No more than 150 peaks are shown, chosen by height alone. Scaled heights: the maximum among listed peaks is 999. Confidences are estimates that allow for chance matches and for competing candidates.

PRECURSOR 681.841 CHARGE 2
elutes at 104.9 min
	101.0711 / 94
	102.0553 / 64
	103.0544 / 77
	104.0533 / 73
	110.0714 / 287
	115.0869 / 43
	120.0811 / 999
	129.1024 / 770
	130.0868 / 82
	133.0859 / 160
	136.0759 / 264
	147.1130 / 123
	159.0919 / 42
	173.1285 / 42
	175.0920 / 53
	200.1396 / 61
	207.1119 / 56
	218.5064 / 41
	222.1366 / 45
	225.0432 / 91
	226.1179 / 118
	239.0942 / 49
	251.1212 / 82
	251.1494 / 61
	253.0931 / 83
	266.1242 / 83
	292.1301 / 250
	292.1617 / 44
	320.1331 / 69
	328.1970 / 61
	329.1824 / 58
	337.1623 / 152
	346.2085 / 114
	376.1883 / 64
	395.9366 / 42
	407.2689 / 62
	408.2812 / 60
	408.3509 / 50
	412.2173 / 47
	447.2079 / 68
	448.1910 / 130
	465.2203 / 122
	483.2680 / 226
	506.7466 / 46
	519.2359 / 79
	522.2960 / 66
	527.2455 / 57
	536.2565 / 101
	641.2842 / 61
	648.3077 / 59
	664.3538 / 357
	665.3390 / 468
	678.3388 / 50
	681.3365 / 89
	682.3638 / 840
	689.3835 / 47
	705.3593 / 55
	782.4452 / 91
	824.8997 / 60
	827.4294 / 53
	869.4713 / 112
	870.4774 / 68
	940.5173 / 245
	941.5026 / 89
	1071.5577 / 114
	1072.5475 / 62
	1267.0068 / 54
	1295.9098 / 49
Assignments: 147.1130: y_1; 407.2689: y_3; 522.2960: y_4; 782.4452: y_6; 869.4713: y_7; 940.5173: y_8; 1071.5577: y_9; 292.1301: b_3; 129.1024: y_1-H2O; 130.0868: y_1-NH3; 376.1883: FLD internal; 104.0533: M immonium; 120.0811: F immonium; 870.4774: y_7+i
Interpretation: SGFMASFLDFLK (prob. 99%)
Molecular formula: C65H95N13O17S
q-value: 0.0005
Order not shown by the fragments: S1-F3, F7-L8, F10-L11

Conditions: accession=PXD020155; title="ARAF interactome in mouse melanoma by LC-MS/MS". The analysed material came from Mus musculus. Digest: trypsin. Spectra were recorded on Q Exactive HF-X using HCD fragmentation.